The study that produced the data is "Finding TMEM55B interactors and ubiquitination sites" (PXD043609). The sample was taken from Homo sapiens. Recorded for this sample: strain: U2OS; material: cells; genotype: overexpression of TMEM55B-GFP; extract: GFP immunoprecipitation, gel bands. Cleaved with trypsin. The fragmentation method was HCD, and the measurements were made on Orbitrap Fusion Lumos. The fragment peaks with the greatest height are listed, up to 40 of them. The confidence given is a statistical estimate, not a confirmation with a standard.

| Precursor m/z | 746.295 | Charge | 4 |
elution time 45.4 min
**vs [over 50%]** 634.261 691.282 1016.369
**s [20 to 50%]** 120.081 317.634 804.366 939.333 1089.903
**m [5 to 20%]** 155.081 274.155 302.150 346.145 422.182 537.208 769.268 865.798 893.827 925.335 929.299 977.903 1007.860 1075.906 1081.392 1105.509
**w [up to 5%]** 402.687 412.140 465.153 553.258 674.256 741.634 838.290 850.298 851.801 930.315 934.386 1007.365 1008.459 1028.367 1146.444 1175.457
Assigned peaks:
ion	m/z
y3	422.182
y4	537.208
y5	634.261
y5(2+)	317.634
y6	691.282
y6(2+)	346.145
y7	804.366
y7(2+)	402.687
y9	1008.459
y10	1105.509
y10(2+)	553.258
y16(2+)	934.386
y17(2+)	977.903
b3	412.140
b7	769.268
b8	929.299
b8(2+)	465.153
b9	1028.367
b15(2+)	865.798
b16(2+)	939.333
b18(2+)	1016.369
b19(2+)	1089.903
b20(2+)	1146.444
y6-NH3	674.256
b18-H2O(2+)	1007.365
b18-NH3(2+)	1007.860
b19-NH3(2+)	1081.392
PG internal	155.081
FPG internal	302.150
immonium F	120.081
Peptide call: NC(cam)HGNGEC(cam)VSGTC(cam)HC(cam)FPGFLGPDC(cam)SR
Probability: 99%
Theoretical neutral mass: 2981.1520 Da
Bonds covered: 14 of 25
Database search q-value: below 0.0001
Taxon: Homo sapiens
Measured neutral mass: 2981.151 Da